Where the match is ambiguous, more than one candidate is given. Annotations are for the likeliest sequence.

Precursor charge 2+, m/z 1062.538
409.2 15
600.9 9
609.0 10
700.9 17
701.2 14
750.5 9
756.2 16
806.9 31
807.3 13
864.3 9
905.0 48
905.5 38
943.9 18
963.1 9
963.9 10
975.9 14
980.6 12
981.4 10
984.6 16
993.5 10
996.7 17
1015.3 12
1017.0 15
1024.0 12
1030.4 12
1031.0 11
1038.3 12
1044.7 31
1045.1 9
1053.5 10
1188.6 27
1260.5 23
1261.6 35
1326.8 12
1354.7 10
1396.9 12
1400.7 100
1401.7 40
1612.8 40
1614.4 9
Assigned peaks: y15^2 (700.9); y17^2 (806.9); y19^2 (905.0); b10 (993.5); p-18^2 (1053.5); y13 (1188.6); y15 (1400.7); y15 13C (1401.7); y17 (1612.8)
Match: DTVPVPDPDGLSGVKGEAGSVK
Chance of being right: 90%
Formula: C91H150N24O34 | Calculated mass: 2123.0746 Da | Intensity explained: 42% | Bond coverage: 5 of 21 | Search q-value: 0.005 | Organism: Prymnesium parvum | Observed mass: 2123.061 Da | Stretches of unproven order: D1-V3, P4-V5, P6-D7, P8-D9, L11-K22

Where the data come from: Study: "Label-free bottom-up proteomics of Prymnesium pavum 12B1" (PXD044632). Taxon: Prymnesium parvum. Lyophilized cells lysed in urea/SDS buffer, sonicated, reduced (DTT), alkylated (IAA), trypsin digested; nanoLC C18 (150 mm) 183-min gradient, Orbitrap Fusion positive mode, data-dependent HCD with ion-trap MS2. Sample details: strain: 12B1; material: lyophilized cell pellet; extract: tryptic peptides (urea/SDS lysate). Peptides were produced with trypsin as the protease. Instrument: Orbitrap Fusion (fragmentation by CID). Fragment masses are of low resolution, good to about 0.5 m/z.